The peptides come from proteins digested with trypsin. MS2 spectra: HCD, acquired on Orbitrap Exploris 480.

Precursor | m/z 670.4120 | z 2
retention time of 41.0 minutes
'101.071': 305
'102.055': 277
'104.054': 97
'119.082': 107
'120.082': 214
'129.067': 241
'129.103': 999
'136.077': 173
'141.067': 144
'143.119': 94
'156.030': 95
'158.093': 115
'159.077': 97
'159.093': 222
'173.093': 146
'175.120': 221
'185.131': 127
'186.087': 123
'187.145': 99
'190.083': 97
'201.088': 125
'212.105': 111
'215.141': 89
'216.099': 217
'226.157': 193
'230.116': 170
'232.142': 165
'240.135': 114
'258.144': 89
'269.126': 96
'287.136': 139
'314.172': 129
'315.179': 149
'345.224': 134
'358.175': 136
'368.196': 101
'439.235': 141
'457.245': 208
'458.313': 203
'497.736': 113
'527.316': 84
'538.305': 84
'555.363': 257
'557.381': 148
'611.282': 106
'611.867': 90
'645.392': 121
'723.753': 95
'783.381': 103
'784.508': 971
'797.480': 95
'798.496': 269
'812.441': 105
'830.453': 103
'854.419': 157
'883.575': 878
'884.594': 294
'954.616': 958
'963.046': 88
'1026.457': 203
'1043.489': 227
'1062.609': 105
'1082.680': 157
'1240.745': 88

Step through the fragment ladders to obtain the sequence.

Precursor: m/z 670.4120; charge: 2+; neutral mass: 1338.809 Da.

y series (read from the C-terminus; start 19.018, water plus a proton):
y1 175.120: +156.102 = R
y2 232.142: +57.022 = G
y3 345.224: +113.082 = L/I
y4 458.313: +113.089 = L/I
y5 557.381: +99.068 = V
y7 784.508: +227.127 = a gap, perhaps A + R, or L/I + N, or Q + V
y8 883.575: +99.067 = V
y9 954.616: +71.041 = A
y10 1082.680: +128.064 = Q
y12 1240.745: +158.065 = a gap, perhaps A + S, or G + T
From: last y ion; to: whole peptide (MH+); difference: 99.07 = V

The b series is read from the N-terminus and starts from a proton (1.007):
b? 258.144: +257.137 = a gap, perhaps E + K, or R + T
b? 457.245: +199.101 = a gap, perhaps A + Q

Result: V[158.065]QAV[227.127]VLLGR, incomplete where a mass is shown. Mass does not tell L from I, so L stands for either.

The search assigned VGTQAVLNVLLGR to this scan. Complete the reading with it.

158.065 Da is GT, whose residues add up to 158.069.
227.127 Da is LN, whose residues add up to 227.127.
Calculated mass 1338.798 Da; observed 1338.809 Da.

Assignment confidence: 99%
Peak labels:
175.120,y1
232.142,y2
345.224,y3
458.313,y4
557.381,y5
784.508,y7
883.575,y8
954.616,y9
1082.680,y10
1240.745,y12
258.144,b3
457.245,b5
158.093,y1-17
611.867,y12-18(2+)
240.135,b3-18
368.196,b4-18
439.235,b5-18
538.305,b6-18
129.103,a2
141.067,internal-GT-18
159.077,internal-GT
212.105,internal-TQ-18
230.116,internal-TQ
269.126,internal-GTQ-18
287.136,internal-GTQ
358.175,internal-GTQA
101.071,immonium Q